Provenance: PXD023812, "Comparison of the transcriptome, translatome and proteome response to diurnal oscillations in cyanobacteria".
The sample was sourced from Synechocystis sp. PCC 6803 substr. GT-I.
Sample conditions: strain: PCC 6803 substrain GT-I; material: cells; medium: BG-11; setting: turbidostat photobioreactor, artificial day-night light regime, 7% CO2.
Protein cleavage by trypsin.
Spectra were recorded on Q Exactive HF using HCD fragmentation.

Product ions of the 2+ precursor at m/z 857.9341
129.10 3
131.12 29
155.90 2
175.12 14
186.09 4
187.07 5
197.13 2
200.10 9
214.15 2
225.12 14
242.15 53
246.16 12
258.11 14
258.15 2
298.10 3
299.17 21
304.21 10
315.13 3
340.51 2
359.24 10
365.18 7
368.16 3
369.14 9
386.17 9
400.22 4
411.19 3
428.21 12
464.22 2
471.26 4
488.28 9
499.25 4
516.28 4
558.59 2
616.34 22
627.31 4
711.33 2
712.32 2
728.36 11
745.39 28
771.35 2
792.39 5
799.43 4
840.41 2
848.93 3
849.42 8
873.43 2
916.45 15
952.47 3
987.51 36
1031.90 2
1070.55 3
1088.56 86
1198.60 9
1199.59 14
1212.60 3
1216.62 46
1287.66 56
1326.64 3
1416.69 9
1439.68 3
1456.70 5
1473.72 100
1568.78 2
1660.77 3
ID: LQGEAQTELEQELAR 99%
Molecular formula: C71H119N21O28
Calculated monoisotopic mass: 1713.8533 Da
Precursor mass error: +0.2 ppm
Explained intensity: 83%
Backbone bonds with an ion: 12 of 14
From protein: Sll0565 protein (sll0565, P74742)
Organism: Synechocystis sp.
Order not fixed by the main ion series: L1-Q2, E8-L9
Ions assigned:
175.12	y1+
186.09	internal QG
187.07	internal GE
200.10	internal AQ
214.15	a2+
225.12	b2-NH3+
242.15	b2+
246.16	y2+
258.11	internal EQ
299.17	b3+
315.13	internal QGE
359.24	y3+
386.17	internal QGEA
400.22	a4+
428.21	b4+
471.26	y4-NH3+
488.28	y4+
499.25	b5+
616.34	y5+
627.31	b6+
711.33	b7-NH3+
728.36	b7+
745.39	y6+
792.39	y14-H2O++
848.93	prec-H2O++
849.42	prec-NH3++
952.47	b9-H2O+
987.51	y8+
1070.55	y9-H2O+
1088.56	y9+
1198.60	y10-H2O+
1199.59	y10-NH3+
1216.62	y10+
1287.66	y11+
1416.69	y12+
1456.70	y13-NH3+
1473.72	y13+